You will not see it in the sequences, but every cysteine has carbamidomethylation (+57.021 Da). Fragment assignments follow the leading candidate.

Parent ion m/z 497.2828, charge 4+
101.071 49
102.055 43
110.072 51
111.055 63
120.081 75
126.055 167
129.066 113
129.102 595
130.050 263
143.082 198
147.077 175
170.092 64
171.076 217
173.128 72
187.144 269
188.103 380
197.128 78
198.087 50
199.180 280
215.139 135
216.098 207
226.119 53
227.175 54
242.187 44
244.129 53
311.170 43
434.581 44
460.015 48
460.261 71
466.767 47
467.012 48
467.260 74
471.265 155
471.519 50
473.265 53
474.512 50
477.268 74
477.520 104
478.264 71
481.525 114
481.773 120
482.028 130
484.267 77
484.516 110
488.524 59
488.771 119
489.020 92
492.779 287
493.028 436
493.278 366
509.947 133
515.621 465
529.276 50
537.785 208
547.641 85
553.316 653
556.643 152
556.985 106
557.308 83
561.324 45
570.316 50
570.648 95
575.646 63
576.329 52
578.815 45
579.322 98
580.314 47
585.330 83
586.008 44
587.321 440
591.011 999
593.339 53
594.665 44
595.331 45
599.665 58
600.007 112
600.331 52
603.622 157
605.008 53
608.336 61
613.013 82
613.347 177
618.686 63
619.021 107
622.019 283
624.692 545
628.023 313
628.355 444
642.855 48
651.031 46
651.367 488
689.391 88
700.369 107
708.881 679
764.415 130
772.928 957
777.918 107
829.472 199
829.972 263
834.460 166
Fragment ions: y1+ +Q = 147.077, y6+ = 689.391, y9++ +NRD = 537.785, y10++ +V = 587.321, y11++ +K = 651.367, y11+++ = 434.581, y12++ +D = 708.881, y13++ +K = 772.928, y13+++ = 515.621, y14++ +I = 829.472, y14+++ = 553.316, y15+++ +L = 591.011, y16+++ +T = 624.692, b2+ +NT = 216.098, b15+++ = 576.329, y1-H2O+ = 129.066, y1-NH3+ = 130.050, y5-NH3+ = 585.330, y9-NH3++ = 529.276, y11-NH3++ = 642.855, y12-NH3++ = 700.369, y13-NH3++ = 764.415, b2-H2O+ = 198.087, b3-H2O+ = 311.170, a2+ = 188.103, prec-H2O++++ = 492.779, prec-NH3++++ = 493.028, int TL-CO = 187.144, int TL-H2O = 197.128, int LI-CO = 199.180, int TL = 215.139, int LI = 227.175, int IK = 242.187, int KD = 244.129, imm(Q) = 101.071, prec-NH3++++ isotope = 493.278, y14++ isotope = 829.972
Sequence: NTLIKDKVNRDSVRSIQ (confidence 0.99)
Mods: none
Theoretical neutral mass: 1985.1018 Da
Share of listed intensity explained: 59%
Backbone bonds with an ion: 11 of 16
Protein match: Carnitine O-acetyltransferase (CRAT, P43155)
Residues: 264-280
Organism: Homo sapiens
Order taken from the database: N9-D11, S12-S15

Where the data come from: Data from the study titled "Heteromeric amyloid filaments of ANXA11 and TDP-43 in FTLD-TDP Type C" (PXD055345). Sample: Homo sapiens. Recorded for this sample: material: prefrontal cortex, sarkosyl-insoluble filament extract; clinical group: FTLD-TDP type C; extract: sarkosyl-insoluble, chymotrypsin digest; fraction: 4. Digestion: chymotrypsin. Instrument = Q Exactive Plus; fragmentation = HCD.